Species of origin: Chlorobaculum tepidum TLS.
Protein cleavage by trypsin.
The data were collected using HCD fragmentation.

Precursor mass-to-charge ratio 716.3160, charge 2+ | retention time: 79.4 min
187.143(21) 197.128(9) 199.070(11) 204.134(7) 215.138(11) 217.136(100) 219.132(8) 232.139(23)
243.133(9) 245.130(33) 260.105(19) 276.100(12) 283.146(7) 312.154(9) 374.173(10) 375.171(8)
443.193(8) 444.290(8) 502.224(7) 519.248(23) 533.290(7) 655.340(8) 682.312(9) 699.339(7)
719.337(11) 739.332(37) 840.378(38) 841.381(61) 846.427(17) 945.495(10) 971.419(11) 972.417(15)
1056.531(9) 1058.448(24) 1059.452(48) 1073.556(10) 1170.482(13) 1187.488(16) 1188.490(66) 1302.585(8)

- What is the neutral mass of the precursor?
  Computed: 1430.617 Da. Method: (m/z − 1.00728) × 2.

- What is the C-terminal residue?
  Arginine (R)

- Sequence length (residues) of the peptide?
  Number of residues: 13.

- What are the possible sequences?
  MLESMTGYGSAER
Reliability: 99%

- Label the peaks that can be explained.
  LE-CO internal at 215.138; a2 at 217.136; LE internal at 243.133; b2 at 245.130; b3 at 374.173; b4-H2O at 443.193; y5-NH3 at 502.224; y5 at 519.248; y6 at 682.312; y7 at 739.332; y8 at 840.378; y9 at 971.419; y10 at 1058.448; y11 at 1187.488